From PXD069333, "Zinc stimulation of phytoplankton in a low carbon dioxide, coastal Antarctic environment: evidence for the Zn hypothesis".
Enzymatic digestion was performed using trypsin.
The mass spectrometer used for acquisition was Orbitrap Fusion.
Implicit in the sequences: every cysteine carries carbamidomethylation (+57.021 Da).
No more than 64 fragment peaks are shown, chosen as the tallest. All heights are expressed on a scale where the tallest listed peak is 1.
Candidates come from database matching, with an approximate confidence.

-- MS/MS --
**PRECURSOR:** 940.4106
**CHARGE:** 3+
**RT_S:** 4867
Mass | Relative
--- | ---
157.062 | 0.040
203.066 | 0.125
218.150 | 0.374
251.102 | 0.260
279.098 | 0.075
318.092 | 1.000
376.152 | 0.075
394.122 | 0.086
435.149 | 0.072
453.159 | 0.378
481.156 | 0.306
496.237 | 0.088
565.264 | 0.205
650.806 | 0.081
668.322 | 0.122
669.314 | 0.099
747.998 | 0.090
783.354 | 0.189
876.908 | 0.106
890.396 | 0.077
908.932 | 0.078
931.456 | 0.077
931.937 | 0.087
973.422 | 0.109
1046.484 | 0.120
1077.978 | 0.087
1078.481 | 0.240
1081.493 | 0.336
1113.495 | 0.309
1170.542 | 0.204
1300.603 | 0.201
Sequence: SGDYLENDM[+15.9949]NVAYRPSHADATYDAK
Confidence in the match: 90%
Elemental formula: C119H175N33O45S
Monoisotopic mass: 2818.2141 Da
Mass error: -1.4 ppm
Explained intensity: 19%
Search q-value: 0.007
Peak annotations: 218.150 (y(2)+) | 496.237 (y(4)+) | 668.322 (y(6)+) | 783.354 (y(7)+) | 1078.481 (y(10)+) | 1077.978 (y(19)++)